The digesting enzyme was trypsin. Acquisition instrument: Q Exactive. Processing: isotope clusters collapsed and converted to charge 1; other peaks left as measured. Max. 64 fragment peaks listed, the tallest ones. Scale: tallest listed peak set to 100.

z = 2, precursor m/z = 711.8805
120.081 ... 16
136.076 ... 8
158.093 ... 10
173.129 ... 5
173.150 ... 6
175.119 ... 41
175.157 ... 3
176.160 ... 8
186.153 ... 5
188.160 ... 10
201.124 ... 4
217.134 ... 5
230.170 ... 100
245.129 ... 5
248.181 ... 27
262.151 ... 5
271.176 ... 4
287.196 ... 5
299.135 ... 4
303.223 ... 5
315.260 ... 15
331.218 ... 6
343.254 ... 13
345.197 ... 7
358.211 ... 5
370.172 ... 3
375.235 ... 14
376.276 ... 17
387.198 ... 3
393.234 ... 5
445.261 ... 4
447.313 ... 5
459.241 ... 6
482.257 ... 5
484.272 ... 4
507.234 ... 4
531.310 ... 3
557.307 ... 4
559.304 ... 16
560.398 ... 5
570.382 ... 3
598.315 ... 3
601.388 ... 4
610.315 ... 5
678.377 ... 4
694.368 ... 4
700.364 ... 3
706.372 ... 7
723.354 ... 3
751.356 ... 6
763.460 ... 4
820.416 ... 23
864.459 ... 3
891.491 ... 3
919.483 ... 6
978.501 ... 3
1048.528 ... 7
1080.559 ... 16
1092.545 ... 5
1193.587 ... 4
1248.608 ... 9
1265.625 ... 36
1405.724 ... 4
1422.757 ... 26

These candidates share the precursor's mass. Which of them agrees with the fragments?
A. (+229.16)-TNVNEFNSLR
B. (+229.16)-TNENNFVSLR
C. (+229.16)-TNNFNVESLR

C. The matched b and y ions number 7 for A, 7 for B and 12 for C.

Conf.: near certain
What each peak is: y_1 = 175.12 | y_3 = 375.24 | y_7 = 864.46 | y_8 = 978.50 | y_9 = 1092.55 | b_1 = 331.22 | b_2 = 445.26 | b_3 = 559.30 | b_4 = 706.37 | b_5 = 820.42 | b_6 = 919.48 | b_7 = 1048.53 | y_1-NH3 = 158.09 | y_2-NH3 = 271.18 | y_3-NH3 = 358.21 | y_6-NH3 = 700.36 | a_1 = 303.22 | a_3 = 531.31 | a_4 = 678.38 | a_6 = 891.49 | p = 1422.76 | Imm-F = 120.08 | intact tag = 230.17